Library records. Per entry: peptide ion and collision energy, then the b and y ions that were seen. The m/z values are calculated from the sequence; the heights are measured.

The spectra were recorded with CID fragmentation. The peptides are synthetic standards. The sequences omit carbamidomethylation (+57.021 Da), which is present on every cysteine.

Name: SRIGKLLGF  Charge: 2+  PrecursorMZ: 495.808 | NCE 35
166.086	585	y1
223.108	371	y2
244.140	196	b2
289.189	10	y5²⁺
328.216	232	b6²⁺
336.192	156	y3
357.224	190	b3
374.242	23	y7²⁺
384.758	999	b7²⁺
413.269	629	b8²⁺
414.246	87	b4
449.276	104	y4
452.292	67	y8²⁺
542.341	586	b5
577.371	43	y5
634.392	87	y6
655.425	710	b6
747.476	180	y7
768.509	495	b7
825.531	481	b8
903.577	5	y8

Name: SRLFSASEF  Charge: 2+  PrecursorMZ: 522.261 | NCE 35
166.086	312	y1
244.140	43	b2
295.129	83	y2
296.166	11	b5²⁺
331.685	7	b6²⁺
357.224	129	b3
375.201	49	b7²⁺
382.161	162	y3
439.722	452	b8²⁺
453.198	74	y4
504.293	594	b4
540.230	150	y5
591.325	124	b5
662.362	372	b6
687.298	41	y6
749.394	335	b7
800.383	61	y7
878.437	999	b8

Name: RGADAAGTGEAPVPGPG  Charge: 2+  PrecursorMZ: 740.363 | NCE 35
214.130	1	b2
230.114	17	y3
285.167	1	b3
327.166	491	y4
379.183	1	b9²⁺
400.194	7	b4
426.235	3	y5
471.231	6	b5
479.223	4	b11²⁺
523.287	56	y6
527.749	6	b12²⁺
542.268	13	b6
577.283	11	b13²⁺
594.325	32	y7
599.290	5	b7
625.810	25	b14²⁺
654.321	40	b15²⁺
700.337	19	b8
702.847	11	b16²⁺
723.367	5	y8
757.359	4	b9
780.389	15	y9
881.436	4	y10
886.401	41	b10
938.458	13	y11
957.438	118	b11
1009.495	5	y12
1054.491	3	b12
1080.532	4	y13
1153.560	999	b13
1195.559	1	y14
1250.612	1	b14
1266.596	1	y15
1307.634	32	b15

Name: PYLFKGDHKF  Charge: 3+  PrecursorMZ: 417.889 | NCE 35
166.086	385	y1
216.124	43	y3²⁺
261.123	465	b2
273.637	16	y4²⁺
294.181	148	y2
302.148	232	y5²⁺
325.189	81	b5²⁺
366.195	70	y6²⁺
374.207	239	b3
411.213	340	b7²⁺
431.240	388	y3
439.730	155	y7²⁺
479.743	80	b8²⁺
496.272	963	y8²⁺
521.276	180	b4
543.790	999	b9²⁺
546.267	38	y4
577.803	712	y9²⁺
603.289	181	y5
649.371	86	b5
706.392	12	b6
731.383	42	y6
821.419	34	b7
878.452	24	y7
958.478	32	b8
991.536	2	y8

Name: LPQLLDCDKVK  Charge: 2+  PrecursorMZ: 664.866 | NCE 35
211.144	18	b2
246.181	37	y2
325.171	5	y5²⁺
339.203	117	b3
374.276	102	y3
382.684	8	y6²⁺
439.226	6	y7²⁺
452.287	139	b4
489.303	20	y4
495.768	4	y8²⁺
542.279	35	b9²⁺
559.797	71	y9²⁺
565.371	86	b5
591.813	89	b10²⁺
608.324	999	y10²⁺
649.334	271	y5
680.398	163	b6
764.361	268	y6
840.428	18	b7
877.445	354	y7
955.455	199	b8
990.529	239	y8
1083.550	106	b9
1118.587	113	y9
1182.619	201	b10
1215.640	9	y10

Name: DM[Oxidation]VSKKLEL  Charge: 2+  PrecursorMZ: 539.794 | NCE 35
261.145	54	y2
263.070	608	b2
289.136	1	b5²⁺
353.184	20	b6²⁺
359.229	30	y6²⁺
362.138	211	b3
374.229	36	y3
408.763	272	y7²⁺
409.726	51	b7²⁺
449.170	97	b4
474.247	869	b8²⁺
482.281	999	y8²⁺
502.324	212	y4
577.265	31	b5
630.419	177	y5
705.360	167	b6
717.451	747	y6
816.519	610	y7
818.444	291	b7
947.487	41	b8
963.554	1	y8

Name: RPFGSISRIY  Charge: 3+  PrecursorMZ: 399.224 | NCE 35
182.081	260	y1
201.118	8	b3²⁺
226.137	6	y3²⁺
254.161	175	b2
269.653	165	y4²⁺
273.145	105	b5²⁺
295.165	55	y2
326.195	182	y5²⁺
329.687	460	b6²⁺
369.711	86	y6²⁺
373.203	194	b7²⁺
401.230	4	b3
451.254	271	b8²⁺
451.266	271	y3
458.251	52	b4
471.756	243	y8²⁺
507.796	811	b9²⁺
520.282	16	y9²⁺
538.298	999	y4
545.283	246	b5
651.382	61	y5
658.367	58	b6
738.414	1	y6
795.436	2	y7
942.504	1	y8

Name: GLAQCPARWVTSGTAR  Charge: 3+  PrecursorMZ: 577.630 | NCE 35
171.113	28	b2
174.106	6	y3²⁺
175.119	29	y1
242.150	57	b3
246.132	17	y5²⁺
246.156	17	y2
296.656	46	y6²⁺
346.190	25	y7²⁺
347.204	34	y3
370.208	48	b4
404.225	165	y4
427.719	98	b8²⁺
439.230	27	y8²⁺
491.257	256	y5
517.281	79	y9²⁺
520.758	282	b9²⁺
530.239	163	b5
552.799	173	y10²⁺
570.293	999	b10²⁺
592.305	893	y6
601.325	370	y11²⁺
620.816	210	b11²⁺
627.292	57	b6
664.332	248	b12²⁺
681.341	218	y12²⁺
691.373	163	y7
698.329	93	b7
743.367	98	b14²⁺
745.370	272	y13²⁺
778.886	63	b15²⁺
780.889	255	y14²⁺
837.431	28	y15²⁺
854.430	38	b8
877.453	61	y8
1033.554	3	y9
1040.509	31	b9
1139.578	26	b10
1240.625	4	b11

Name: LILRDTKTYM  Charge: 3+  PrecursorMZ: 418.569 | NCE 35
150.058	9	y1
227.175	67	b2
248.684	2	b4²⁺
306.197	2	b5²⁺
313.122	4	y2
322.160	1	y5²⁺
340.259	2	b3
379.673	1	y6²⁺
457.724	12	y7²⁺
471.293	1	b8²⁺
496.361	5	b4
514.266	999	y8²⁺
542.264	3	y4
552.824	47	b9²⁺
570.808	91	y9²⁺
611.388	3	b5
643.312	3	y5
712.435	1	b6
758.339	1	y6
840.530	1	b7
941.578	1	b8

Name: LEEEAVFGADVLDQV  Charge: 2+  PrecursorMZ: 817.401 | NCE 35
243.134	9	b2
246.145	10	y2
361.172	32	y3
372.177	21	b3
474.256	52	y4
501.219	27	b4
572.256	96	b5
573.324	49	y5
671.325	747	b6
688.351	292	y6
759.388	51	y7
875.415	38	b8
946.452	402	b9
963.478	999	y9
1061.479	89	b10
1062.547	163	y10
1133.584	42	y11
1160.547	117	b11
1262.626	19	y12
1273.631	153	b12
1388.658	41	b13
1391.669	4	y13
1516.717	7	b14

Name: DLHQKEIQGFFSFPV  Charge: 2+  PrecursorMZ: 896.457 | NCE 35
362.207	89	y3
366.177	43	b3
432.732	3	b7²⁺
449.239	16	y4
494.236	68	b4
525.272	10	b9²⁺
596.308	111	y5
598.807	32	b10²⁺
622.331	47	b5
649.843	42	y11²⁺
672.341	123	b11²⁺
713.872	15	y12²⁺
715.857	171	b12²⁺
743.376	38	y6
751.373	48	b6
782.401	224	y13²⁺
789.391	999	b13²⁺
800.398	31	y7
837.917	208	b14²⁺
838.943	151	y14²⁺
864.457	276	b7
928.456	83	y8
992.516	396	b8
1041.540	24	y9
1049.537	69	b9
1170.583	14	y10
1196.606	399	b10
1298.678	60	y11
1343.674	190	b11
1426.737	44	y12
1430.706	135	b12
1563.795	2	y13
1577.775	517	b13
1676.880	1	y14

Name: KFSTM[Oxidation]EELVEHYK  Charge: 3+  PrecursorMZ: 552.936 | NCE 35
224.121	12	y3²⁺
232.629	5	b4²⁺
276.171	53	b2
288.642	22	y4²⁺
306.147	7	b5²⁺
310.176	199	y2
338.177	91	y5²⁺
363.203	16	b3
370.668	16	b6²⁺
394.719	124	y6²⁺
435.189	73	b7²⁺
447.235	105	y3
459.240	67	y7²⁺
464.250	34	b4
491.731	30	b8²⁺
523.761	41	y8²⁺
541.265	185	b9²⁺
576.278	361	y4
597.279	22	y9²⁺
605.787	11	b10²⁺
611.286	54	b5
647.803	50	y10²⁺
674.316	169	b11²⁺
675.346	561	y5
691.319	275	y11²⁺
740.328	110	b6
755.848	136	b12²⁺
764.853	999	y12²⁺
788.430	295	y6
869.371	215	b7
917.473	51	y7
982.455	104	b8
1046.515	23	y8
1081.523	13	b9
1193.551	6	y9
1210.566	16	b10
1294.598	1	y10

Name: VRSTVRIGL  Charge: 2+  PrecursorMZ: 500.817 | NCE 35
189.123	18	y2
256.177	33	b2
272.166	8	b5²⁺
279.192	12	y5²⁺
302.207	9	y3
343.209	11	b3
350.217	95	b6²⁺
373.232	2	y7²⁺
406.759	6	b7²⁺
435.269	128	b8²⁺
444.257	999	b4
451.283	27	y8²⁺
458.309	24	y4
543.325	25	b5
557.377	30	y5
658.425	39	y6
699.426	5	b6
745.457	166	y7
812.510	1	b7
869.532	17	b8
901.558	1	y8

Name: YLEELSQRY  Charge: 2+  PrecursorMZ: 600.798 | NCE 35
182.081	22	y1
277.140	308	y4²⁺
277.155	308	b2
333.682	7	y5²⁺
338.182	166	y2
398.203	2	y6²⁺
406.197	137	b3
462.725	34	y7²⁺
466.241	205	y3
510.261	999	b8²⁺
519.267	60	y8²⁺
535.240	220	b4
553.273	838	y4
648.324	295	b5
666.357	337	y5
735.356	93	b6
795.400	348	y6
863.415	59	b7
924.442	804	y7
1019.516	140	b8
1037.526	30	y8